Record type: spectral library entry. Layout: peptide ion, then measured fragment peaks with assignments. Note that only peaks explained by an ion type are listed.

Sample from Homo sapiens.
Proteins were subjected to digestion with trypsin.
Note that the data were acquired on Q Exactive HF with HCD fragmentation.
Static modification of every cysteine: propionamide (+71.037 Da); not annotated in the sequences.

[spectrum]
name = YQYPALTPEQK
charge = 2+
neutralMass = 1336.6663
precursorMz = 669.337
"mz","RelativeIntensity","annotation"
"101.071","3","imm. Q"
"102.055","4","imm. E"
"129.102","23","y1-H2O"
"130.086","10","y1-NH3"
"136.075","100","imm. Y"
"141.102","3","internal PA-CO"
"147.112","15","y1"
"169.097","4","internal PA"
"185.127","3","internal AL"
"258.144","9","y2-NH3"
"264.133","3","a2"
"275.102","17","b2-NH3"
"275.169","8","y2"
"282.179","4","internal PAL"
"292.128","75","b2"
"355.160","8","internal PEQ"
"442.246","4","y8^2+"
"455.191","4","b3"
"484.236","3","y4-NH3"
"501.266","45","y4"
"602.313","12","y5"
"715.397","4","y6"
"719.341","3","b6-NH3"
"786.429","3","y7"
"883.486","42","y8"
Assignment confidence: 99%

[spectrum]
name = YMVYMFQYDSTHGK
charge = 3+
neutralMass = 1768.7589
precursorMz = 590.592
"mz","RelativeIntensity","annotation"
"129.102","23","y1-H2O"
"136.075","100","imm. Y"
"147.112","8","y1"
"203.121","10","internal MV-CO"
"204.134","9","y2"
"231.115","8","internal MV"
"235.143","28","internal VY-CO"
"263.138","27","internal VY"
"267.115","78","a2"
"276.133","10","internal FQ"
"295.110","38","b2"
"341.192","21","y3"
"394.177","23","b3"
"442.240","6","y4"
"459.208","6","y8-H2O^2+"
"459.701","6","y8-NH3^2+"
"529.273","18","y5"
"541.750","6","y9^2+"
"644.297","26","y6"
"807.359","47","y7"
"918.392","18","y8-NH3"
"935.416","15","y8"
"1082.486","34","y9"
"1213.526","16","y10"
Assignment confidence: 99%